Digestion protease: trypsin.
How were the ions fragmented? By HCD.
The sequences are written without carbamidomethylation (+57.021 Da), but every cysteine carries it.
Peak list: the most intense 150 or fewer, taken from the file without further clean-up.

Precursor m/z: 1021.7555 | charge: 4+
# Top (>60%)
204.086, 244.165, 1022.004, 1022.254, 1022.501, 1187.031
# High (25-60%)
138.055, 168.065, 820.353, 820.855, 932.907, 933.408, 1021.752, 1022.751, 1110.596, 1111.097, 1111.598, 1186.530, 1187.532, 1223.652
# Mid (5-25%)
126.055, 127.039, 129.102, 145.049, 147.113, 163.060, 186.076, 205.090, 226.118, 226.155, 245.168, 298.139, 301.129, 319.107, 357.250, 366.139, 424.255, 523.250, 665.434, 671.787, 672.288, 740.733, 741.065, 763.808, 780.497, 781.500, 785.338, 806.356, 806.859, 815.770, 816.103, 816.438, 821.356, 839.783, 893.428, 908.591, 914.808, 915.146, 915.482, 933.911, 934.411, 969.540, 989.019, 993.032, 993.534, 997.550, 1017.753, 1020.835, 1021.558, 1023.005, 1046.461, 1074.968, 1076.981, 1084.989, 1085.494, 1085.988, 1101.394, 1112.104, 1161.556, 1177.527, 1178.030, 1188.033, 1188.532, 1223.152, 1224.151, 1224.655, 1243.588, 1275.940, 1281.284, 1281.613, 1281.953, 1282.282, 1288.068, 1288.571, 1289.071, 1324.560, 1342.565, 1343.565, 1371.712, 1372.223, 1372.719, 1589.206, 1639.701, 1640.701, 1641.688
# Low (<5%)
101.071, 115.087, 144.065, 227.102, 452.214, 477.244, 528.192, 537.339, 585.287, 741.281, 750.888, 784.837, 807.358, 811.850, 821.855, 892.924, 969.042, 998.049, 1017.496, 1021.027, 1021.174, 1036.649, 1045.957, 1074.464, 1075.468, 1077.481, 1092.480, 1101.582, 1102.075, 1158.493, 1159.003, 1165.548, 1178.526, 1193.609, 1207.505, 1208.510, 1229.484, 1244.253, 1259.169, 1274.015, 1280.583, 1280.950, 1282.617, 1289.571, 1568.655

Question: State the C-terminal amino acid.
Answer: Lysine, i.e. K.

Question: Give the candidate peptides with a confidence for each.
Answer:
  GCTMGPHCAEKLPEAPQPEGPATSSSLQEQKPLNVIPK | 0.99

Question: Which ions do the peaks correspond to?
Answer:
m/z 147.113: y1 +K
m/z 244.165: y2 +P
m/z 357.250: y3 +I
m/z 780.497: y7
m/z 908.591: y8 +K
m/z 1036.649: y9 +Q
m/z 969.042: y18²⁺
m/z 997.550: y19²⁺ +G
m/z 1110.596: y21²⁺ +PE
m/z 740.733: y21³⁺
m/z 1223.152: y23²⁺ +PQ
m/z 815.770: y23³⁺
m/z 1371.712: y26²⁺ +PEA
m/z 914.808: y26³⁺
m/z 319.107: b3 +GCT
m/z 741.281: b7
m/z 1101.394: b10 +CAE
m/z 1229.484: b11 +K
m/z 1342.565: b12 +L
m/z 671.787: b12²⁺
m/z 1568.655: b14 +PE
m/z 784.837: b14²⁺
m/z 1639.701: b15 +A
m/z 820.353: b15²⁺
m/z 932.907: b17²⁺ +PQ
m/z 1045.957: b19²⁺ +PE
m/z 1074.464: b20²⁺ +G
m/z 806.356: b23³⁺ +PAT
m/z 1280.950: b36³⁺
m/z 129.102: y1-H2O
m/z 226.155: y2-H2O
m/z 1101.582: y21-H2O²⁺
m/z 1324.560: b12-H2O
m/z 1017.496: precursor-NH3⁴⁺
m/z 1021.752: precursor⁴⁺
m/z 226.118: internal-PQ
m/z 227.102: internal-PE
m/z 298.139: internal-PEA
m/z 424.255: internal-PLNV
m/z 452.214: internal-PQPE
m/z 523.250: internal-PEAPQ
m/z 537.339: internal-PLNVI
m/z 101.071: immonium Q
m/z 245.168: y2+i
m/z 672.288: b12²⁺+i
m/z 741.065: y21³⁺+i
m/z 781.500: y7+i
m/z 816.103: y23³⁺+i
m/z 816.438: y23³⁺+2i
m/z 820.855: b15²⁺+i
m/z 821.356: b15²⁺+2i
m/z 821.855: b15²⁺+3i
m/z 915.146: y26³⁺+i
m/z 915.482: y26³⁺+2i
m/z 933.408: b17²⁺+i
m/z 933.911: b17²⁺+2i
m/z 934.411: b17²⁺+3i
m/z 969.540: y18²⁺+i
m/z 998.049: y19²⁺+i
m/z 1017.753: precursor-NH3⁴⁺+i
m/z 1022.004: precursor⁴⁺+i
m/z 1022.254: precursor⁴⁺+2i
m/z 1022.501: precursor⁴⁺+3i
m/z 1046.461: b19²⁺+i
m/z 1074.968: b20²⁺+i
m/z 1075.468: b20²⁺+2i
m/z 1102.075: y21-H2O²⁺+i
m/z 1111.097: y21²⁺+i
m/z 1111.598: y21²⁺+2i
m/z 1112.104: y21²⁺+3i
m/z 1223.652: y23²⁺+i
m/z 1224.151: y23²⁺+2i
m/z 1224.655: y23²⁺+3i
m/z 1281.284: b36³⁺+i
m/z 1281.613: b36³⁺+2i
m/z 1281.953: b36³⁺+3i
m/z 1343.565: b12+i
m/z 1372.223: y26²⁺+i
m/z 1372.719: y26²⁺+2i
m/z 1640.701: b15+i

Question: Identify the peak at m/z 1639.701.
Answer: The identity of the m/z 1639.701 peak is b15: the first 15 residues (GCTMGPHCAEKLPEA), charge 1+.